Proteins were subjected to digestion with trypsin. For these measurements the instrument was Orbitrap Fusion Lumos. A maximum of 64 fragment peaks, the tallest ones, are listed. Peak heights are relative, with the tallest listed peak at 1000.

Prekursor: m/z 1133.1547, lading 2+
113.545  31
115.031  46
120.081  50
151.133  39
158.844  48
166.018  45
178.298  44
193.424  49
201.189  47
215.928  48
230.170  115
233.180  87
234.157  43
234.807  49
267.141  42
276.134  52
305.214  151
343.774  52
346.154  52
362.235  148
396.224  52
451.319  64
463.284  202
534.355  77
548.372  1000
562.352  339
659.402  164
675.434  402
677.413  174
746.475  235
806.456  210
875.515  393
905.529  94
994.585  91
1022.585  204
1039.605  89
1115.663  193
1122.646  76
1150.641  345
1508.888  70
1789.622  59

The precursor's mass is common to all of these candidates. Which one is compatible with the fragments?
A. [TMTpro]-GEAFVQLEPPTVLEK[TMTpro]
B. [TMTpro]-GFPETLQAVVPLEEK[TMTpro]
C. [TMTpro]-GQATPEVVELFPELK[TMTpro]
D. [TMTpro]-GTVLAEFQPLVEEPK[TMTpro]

[TMTpro]-GTVLAEFQPLVEEPK[TMTpro], option D. b and y ions with a match: 2 for A, 2 for B, 2 for C and 14 for D.

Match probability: 99%
Matched peaks: 548.372 -> y2; 675.434 -> b4; 875.515 -> b6; 1150.641 -> b8; 562.352 -> b3; 746.475 -> b5; 806.456 -> y4; 1022.585 -> b7; 463.284 -> b2; 1115.663 -> y7; 677.413 -> y3; 659.402 -> y3-H2O; 305.214 -> cleaved tag; 362.235 -> b1; 905.529 -> y5; 994.585 -> a7; 534.355 -> a3; 1122.646 -> a8; 451.319 -> y1; 276.134 -> internal FQ; 120.081 -> Imm-F